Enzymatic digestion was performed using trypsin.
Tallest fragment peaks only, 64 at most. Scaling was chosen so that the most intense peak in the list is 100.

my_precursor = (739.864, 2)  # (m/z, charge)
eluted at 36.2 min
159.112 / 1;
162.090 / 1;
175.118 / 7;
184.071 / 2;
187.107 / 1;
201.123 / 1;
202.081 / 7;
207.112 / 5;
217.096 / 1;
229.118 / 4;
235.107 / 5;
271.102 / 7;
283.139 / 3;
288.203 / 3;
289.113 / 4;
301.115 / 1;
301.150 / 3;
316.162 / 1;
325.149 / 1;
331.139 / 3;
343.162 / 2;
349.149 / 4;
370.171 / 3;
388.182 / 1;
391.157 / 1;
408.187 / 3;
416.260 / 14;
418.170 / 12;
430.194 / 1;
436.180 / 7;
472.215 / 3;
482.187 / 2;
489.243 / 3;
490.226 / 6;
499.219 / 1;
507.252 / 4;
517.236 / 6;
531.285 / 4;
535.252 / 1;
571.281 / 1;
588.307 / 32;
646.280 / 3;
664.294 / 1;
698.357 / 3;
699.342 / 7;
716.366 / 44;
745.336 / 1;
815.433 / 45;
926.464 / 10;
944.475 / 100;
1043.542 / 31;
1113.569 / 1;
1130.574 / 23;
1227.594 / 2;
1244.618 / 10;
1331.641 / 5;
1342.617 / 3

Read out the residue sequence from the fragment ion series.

With a charge of 2+, the precursor at m/z 739.864 amounts to 1477.713 Da as a neutral molecule.

The y-ion series, read from the C-terminus, with a start of 19.018 (water plus a proton):
y1 175.118: +156.100 = R
y2 288.203: +113.085 = L/I
y3 416.260: +128.057 = Q
y4 531.285: +115.025 = D
y5 588.307: +57.022 = G
y6 716.366: +128.059 = Q
y7 815.433: +99.067 = V
y8 944.475: +129.042 = E
y9 1043.542: +99.067 = V
y10 1130.574: +87.032 = S
y11 1244.618: +114.044 = N
y12 1331.641: +87.023 = S
The last y ion falls 147.08 short of MH+, which corresponds to F

b series, reading in from the N-terminus, initial value a proton (1.007):
b2 235.107: +234.100 = a gap, perhaps A + Y, or F + S, or H + P
b3 349.149: +114.042 = N
b4 436.180: +87.031 = S
b5 535.252: +99.072 = V
b6 664.294: +129.042 = E

Assigned peptide FSNSVEVQGDQIR, theoretical mass 1477.716 Da. Telling L from I takes more than these masses.

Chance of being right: 99%
Labelled peaks:
- 159.112: SV-28 internal
- 175.118: y(1)
- 184.071: SN-18 internal
- 187.107: SV internal
- 201.123: VE-28 internal
- 202.081: SN internal
- 207.112: a(2)
- 217.096: b(2)-18
- 229.118: VE internal
- 235.107: b(2)
- 271.102: SNS-18 internal
- 283.139: NSV-18 internal
- 288.203: y(2)
- 289.113: SNS internal
- 301.115: QGD internal
- 301.150: NSV internal
- 331.139: b(3)-18
- 349.149: b(3)
- 388.182: SNSV internal
- 408.187: a(4)
- 416.260: y(3)
- 418.170: b(4)-18
- 430.194: NSVE internal
- 436.180: b(4)
- 507.252: a(5)
- 517.236: b(5)-18
- 531.285: y(4)
- 535.252: b(5)
- 571.281: y(5)-17
- 588.307: y(5)
- 646.280: b(6)-18
- 664.294: b(6)
- 698.357: y(6)-18
- 699.342: y(6)-17
- 716.366: y(6)
- 815.433: y(7)
- 926.464: y(8)-18
- 944.475: y(8)
- 1043.542: y(9)
- 1130.574: y(10)
- 1227.594: y(11)-17
- 1244.618: y(11)
- 1331.641: y(12)